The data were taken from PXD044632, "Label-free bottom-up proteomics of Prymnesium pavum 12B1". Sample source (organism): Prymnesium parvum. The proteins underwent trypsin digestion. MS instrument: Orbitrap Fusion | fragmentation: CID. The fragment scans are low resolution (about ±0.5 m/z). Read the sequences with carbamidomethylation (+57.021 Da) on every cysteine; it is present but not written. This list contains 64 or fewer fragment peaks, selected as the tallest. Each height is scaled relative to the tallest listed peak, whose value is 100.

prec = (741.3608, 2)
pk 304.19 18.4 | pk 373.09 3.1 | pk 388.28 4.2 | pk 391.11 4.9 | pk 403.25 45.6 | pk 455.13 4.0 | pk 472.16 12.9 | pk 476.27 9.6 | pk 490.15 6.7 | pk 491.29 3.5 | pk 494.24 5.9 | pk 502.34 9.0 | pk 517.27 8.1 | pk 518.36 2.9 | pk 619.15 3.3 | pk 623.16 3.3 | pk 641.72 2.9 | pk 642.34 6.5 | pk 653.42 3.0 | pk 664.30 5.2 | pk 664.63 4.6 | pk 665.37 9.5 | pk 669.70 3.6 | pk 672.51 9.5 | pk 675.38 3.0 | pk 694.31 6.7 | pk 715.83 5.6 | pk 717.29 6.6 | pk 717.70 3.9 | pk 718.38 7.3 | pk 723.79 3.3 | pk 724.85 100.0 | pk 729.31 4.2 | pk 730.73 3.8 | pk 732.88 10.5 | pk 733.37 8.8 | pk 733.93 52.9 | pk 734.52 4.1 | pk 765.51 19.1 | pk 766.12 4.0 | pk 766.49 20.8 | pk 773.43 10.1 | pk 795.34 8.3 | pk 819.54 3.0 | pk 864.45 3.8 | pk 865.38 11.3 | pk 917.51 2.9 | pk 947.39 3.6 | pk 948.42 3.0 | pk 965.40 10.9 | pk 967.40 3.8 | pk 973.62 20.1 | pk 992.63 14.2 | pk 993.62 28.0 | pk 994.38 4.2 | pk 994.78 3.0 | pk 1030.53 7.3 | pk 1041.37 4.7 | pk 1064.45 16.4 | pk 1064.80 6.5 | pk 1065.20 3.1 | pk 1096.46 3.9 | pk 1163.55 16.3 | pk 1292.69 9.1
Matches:
1. SSDTVQVTFENVR (prob. 90%)
Formula: C62H100N18O24
Intensity explained: 16%
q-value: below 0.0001
Protein match: Acyl-CoA dehydrogenase (AB1Y20_011597, A0AB34IK87)
Measured neutral mass: 1480.707 Da
Fragment annotation:
b(4)-H2O: 373.09
y(3): 388.28
b(4): 391.11
b(5)-H2O: 472.16
b(5): 490.15
y(4): 517.27
y(4) 13C: 518.36
y(5): 664.30
b(7): 717.29
y(6): 765.51
y(7): 864.45
b(9)-H2O: 947.39
b(9): 965.40
y(8): 992.63